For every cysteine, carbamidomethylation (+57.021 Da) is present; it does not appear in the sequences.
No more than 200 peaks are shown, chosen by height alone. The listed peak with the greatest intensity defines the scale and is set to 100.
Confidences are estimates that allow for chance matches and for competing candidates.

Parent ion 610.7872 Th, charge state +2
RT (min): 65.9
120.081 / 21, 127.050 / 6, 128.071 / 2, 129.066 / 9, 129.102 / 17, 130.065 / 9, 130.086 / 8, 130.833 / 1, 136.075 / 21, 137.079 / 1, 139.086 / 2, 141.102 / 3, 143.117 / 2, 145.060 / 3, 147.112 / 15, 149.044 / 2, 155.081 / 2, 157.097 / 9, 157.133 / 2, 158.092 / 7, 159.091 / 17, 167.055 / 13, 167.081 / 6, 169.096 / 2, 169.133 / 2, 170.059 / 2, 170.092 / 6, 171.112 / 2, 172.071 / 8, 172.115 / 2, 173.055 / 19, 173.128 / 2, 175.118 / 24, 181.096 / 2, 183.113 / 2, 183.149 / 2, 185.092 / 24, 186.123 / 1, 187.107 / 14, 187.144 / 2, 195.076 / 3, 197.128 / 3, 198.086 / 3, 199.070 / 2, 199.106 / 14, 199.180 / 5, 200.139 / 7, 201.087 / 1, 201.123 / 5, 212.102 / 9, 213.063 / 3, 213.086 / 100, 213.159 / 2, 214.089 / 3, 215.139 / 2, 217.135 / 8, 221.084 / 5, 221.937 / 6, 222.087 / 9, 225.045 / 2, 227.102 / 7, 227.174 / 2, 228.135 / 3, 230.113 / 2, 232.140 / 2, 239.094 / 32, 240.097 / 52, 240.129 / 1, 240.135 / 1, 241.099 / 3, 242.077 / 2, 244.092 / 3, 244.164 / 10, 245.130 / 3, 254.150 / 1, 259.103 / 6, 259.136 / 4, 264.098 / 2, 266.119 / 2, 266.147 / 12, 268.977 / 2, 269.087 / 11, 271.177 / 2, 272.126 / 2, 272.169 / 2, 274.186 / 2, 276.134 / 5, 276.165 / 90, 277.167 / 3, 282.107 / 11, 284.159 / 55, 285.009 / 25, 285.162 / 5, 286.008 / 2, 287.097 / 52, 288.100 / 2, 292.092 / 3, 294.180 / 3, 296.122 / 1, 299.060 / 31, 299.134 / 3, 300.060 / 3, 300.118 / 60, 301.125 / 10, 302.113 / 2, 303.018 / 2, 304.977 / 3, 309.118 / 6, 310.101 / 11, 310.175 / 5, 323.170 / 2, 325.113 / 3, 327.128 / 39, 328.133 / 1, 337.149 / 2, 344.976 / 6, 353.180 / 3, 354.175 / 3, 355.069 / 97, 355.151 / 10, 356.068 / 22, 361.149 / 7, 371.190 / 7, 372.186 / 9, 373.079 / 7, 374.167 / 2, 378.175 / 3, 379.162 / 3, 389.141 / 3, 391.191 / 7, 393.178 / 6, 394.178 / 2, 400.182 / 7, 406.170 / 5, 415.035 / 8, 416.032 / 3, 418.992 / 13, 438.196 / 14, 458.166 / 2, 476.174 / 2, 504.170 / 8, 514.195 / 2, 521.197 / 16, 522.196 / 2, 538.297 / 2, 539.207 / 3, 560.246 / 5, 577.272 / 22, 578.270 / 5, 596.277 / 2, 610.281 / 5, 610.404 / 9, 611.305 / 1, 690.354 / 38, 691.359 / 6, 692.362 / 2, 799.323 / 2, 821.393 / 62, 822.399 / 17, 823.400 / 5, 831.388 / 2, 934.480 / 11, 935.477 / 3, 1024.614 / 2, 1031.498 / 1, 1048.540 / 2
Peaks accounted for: 276.165 [y2], 821.393 [y6], 287.097 [b3], 690.354 [y5], 175.118 [y1], 577.272 [y4], 173.055 [b2], 822.399 [y6 13C], 159.091 [imm(W)], 934.480 [y7], 269.087 [b3-H2O], 372.186 [a4], 391.191 [y3], 400.182 [b4], 158.092 [y1-NH3], 691.359 [y5 13C], 259.103 [a3], 578.270 [y4 13C], 560.246 [y4-NH3], 823.400 [y6 13C2], 259.136 [y2-NH3], 277.167 [y2 13C], 145.060 [a2], 935.477 [y7 13C], 514.195 [b5-NH3], 288.100 [b3 13C], 374.167 [y3-NH3], 692.362 [y5 13C2], 1031.498 [y8-NH3]
Peptide candidates:
* DGNIMIWDTR | 99%
Elemental formula: C52H81N15O17S
Calculated mass: 1219.5656 Da
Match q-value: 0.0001
Residues the ladder does not order: D1-G2

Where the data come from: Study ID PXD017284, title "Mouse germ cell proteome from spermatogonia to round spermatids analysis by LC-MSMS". Sample species: Mus musculus. Cleaved with trypsin. Instrument: Q Exactive HF, HCD.